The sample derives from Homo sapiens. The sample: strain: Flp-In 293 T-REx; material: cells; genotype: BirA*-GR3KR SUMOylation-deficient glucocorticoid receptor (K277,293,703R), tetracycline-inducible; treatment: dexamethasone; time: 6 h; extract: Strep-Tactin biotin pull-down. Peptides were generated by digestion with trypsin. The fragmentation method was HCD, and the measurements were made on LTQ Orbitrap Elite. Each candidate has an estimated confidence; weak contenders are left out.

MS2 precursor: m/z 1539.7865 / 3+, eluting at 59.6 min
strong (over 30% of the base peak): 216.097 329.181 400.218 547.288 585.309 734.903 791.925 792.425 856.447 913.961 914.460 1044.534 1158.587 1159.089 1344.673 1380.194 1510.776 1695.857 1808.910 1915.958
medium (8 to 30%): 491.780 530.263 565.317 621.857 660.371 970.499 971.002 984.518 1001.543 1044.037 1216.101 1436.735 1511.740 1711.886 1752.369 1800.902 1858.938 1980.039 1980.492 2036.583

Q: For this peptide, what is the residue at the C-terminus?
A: R, that is, arginine.

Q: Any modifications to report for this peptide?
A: No.

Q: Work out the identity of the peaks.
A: 216.097 -> b2 | 329.181 -> b3 | 400.218 -> b4 | 491.780 -> y8(2+) | 530.263 -> b5-NH3 | 547.288 -> b5 | 565.317 -> y9(2+) | 585.309 -> y5 | 621.857 -> y10(2+) | 660.371 -> b6 | 734.903 -> y12(2+) | 791.925 -> y13(2+) | 792.425 -> y13(2+) M+1 | 856.447 -> y14(2+) | 913.961 -> y15(2+) | 914.460 -> y15(2+) M+1 | 970.499 -> y16(2+) | 971.002 -> y16(2+) M+1 | 984.518 -> b9-NH3 | 1001.543 -> b9 | 1044.037 -> y17(2+) | 1044.534 -> y17(2+) M+1 | 1158.587 -> y19(2+) | 1159.089 -> y19(2+) M+1 | 1216.101 -> y20(2+) | 1344.673 -> y23(2+) | 1380.194 -> y24(2+) | 1436.735 -> y25(2+) | 1711.886 -> y14 | 1752.369 -> y30(2+) | 1808.910 -> y31(2+)

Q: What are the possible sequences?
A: TNIAFLQNVLNNQQFLAGTVDTQFIDENPELFQLRPAQNR
Match probability: 0.99